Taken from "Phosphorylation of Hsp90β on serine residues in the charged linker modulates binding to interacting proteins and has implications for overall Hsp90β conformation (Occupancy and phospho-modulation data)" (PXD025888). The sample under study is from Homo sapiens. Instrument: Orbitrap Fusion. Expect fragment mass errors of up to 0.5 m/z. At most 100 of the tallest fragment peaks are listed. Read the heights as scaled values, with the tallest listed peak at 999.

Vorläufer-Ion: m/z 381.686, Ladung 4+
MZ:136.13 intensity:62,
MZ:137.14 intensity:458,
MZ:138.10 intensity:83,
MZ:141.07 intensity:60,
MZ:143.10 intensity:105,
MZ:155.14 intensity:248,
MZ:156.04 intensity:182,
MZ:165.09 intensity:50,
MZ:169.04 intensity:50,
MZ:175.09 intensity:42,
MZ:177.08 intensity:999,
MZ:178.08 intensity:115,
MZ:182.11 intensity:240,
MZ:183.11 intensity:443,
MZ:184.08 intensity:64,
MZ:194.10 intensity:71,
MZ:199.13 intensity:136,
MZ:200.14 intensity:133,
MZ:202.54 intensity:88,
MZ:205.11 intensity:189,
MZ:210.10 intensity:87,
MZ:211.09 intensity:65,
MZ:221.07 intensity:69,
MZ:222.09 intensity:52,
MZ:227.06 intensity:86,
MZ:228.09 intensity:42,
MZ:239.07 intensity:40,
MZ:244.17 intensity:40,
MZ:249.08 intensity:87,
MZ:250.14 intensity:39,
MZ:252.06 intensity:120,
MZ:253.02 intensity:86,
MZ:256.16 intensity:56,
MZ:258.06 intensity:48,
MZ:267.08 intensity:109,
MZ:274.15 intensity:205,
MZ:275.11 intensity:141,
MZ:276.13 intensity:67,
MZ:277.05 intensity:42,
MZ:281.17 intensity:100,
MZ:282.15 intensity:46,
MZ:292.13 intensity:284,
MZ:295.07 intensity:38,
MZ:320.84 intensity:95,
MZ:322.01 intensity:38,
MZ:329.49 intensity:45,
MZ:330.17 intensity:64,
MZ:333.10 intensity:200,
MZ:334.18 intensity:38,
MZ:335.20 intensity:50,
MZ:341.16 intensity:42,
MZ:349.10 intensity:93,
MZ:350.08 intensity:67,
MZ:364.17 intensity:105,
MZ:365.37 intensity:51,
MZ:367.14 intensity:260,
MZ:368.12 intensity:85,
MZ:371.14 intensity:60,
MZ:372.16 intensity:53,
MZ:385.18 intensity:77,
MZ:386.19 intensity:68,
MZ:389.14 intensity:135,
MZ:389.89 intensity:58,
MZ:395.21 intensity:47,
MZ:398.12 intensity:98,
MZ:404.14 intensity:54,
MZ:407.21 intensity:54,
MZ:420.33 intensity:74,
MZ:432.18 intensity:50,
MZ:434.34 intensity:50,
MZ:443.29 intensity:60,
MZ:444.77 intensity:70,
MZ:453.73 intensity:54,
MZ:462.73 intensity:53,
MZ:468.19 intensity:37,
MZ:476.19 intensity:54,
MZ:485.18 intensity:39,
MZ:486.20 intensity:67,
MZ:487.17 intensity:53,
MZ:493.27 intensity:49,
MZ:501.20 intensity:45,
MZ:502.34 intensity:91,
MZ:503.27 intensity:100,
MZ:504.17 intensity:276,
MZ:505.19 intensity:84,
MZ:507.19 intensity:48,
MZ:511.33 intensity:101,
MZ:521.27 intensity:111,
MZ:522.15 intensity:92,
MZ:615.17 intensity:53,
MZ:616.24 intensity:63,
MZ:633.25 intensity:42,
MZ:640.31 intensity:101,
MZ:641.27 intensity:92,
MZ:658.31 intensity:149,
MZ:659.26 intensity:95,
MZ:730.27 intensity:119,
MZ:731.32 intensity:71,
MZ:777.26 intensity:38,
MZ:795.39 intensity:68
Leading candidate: GFQVAPEHHNDHK(+8)
Reliability: 0.99
Modified residues: a heavy SILAC label on K13
Formula: C60[13C]6H94N20[15N]2O20
Explained intensity: 35%
Bond coverage: 11 of 12
Observed mass: 1522.715 Da
Order not shown by the fragments: G1-F2
Annotation:
137.14  y1-H2O
155.14  y1
177.08  a2
205.11  b2
274.15  y2-H2O
292.13  y2
333.10  b3
398.12  y6++ or y10+++
407.21  y3
432.18  b4
462.73  y7++
486.20  b5-NH3
502.34  b9++ or y8-H2O++
503.27  b5
511.33  y8++
521.27  y4
640.31  y5-H2O
658.31  y5
795.39  y6